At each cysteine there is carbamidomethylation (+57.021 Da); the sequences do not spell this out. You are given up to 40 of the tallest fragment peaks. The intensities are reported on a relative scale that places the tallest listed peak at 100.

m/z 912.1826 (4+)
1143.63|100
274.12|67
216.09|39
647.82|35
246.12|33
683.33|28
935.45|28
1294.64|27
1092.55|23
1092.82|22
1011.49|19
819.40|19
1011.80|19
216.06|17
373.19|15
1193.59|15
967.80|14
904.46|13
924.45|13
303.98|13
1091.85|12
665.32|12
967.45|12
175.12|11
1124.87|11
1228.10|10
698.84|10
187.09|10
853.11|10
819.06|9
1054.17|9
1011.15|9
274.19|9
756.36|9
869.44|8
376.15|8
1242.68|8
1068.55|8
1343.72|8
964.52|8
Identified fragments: 175.12 [y1]; 274.19 [y2]; 756.36 [y6]; 869.44 [y7]; 1068.55 [y9]; 1294.64 [y11]; 647.82 [y11^2+]; 935.45 [y16^2+]; 1228.10 [y22^2+]; 924.45 [y25^3+]; 967.45 [y26^3+]; 1011.15 [y27^3+]; 1091.85 [y29^3+]; 274.12 [b2]; 373.19 [b3]; 1124.87 [b30^3+]; 246.12 [a2]; 376.15 [internal-PYD]; 1011.49 [y27^3+ iso1]
Rank 1: SWVNQMESQTGEASKLPYDVTPEQALSHEEVR, 0.90
Mods: none
Share of listed intensity explained: 46%
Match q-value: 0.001
Source protein: Ras GTPase-activating-like protein IQGAP1 (IQGAP1, A0A3Q1MIB0)
Protein positions: 1097-1128
Taxon: Bos taurus
Stretches of unproven order: S1-W2, N4-Q5, S8-T10, G11-L16, P17-T21, P22-E23, Q24-A25, S27-E30

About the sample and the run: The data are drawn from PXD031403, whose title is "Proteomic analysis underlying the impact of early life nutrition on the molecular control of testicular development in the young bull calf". The origin of the sample is Bos taurus. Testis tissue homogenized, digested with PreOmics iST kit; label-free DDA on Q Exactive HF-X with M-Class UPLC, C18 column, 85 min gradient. The sample: material: testes parenchyma. The protein sample was treated with trypsin for digestion. Precursor fragmentation: HCD.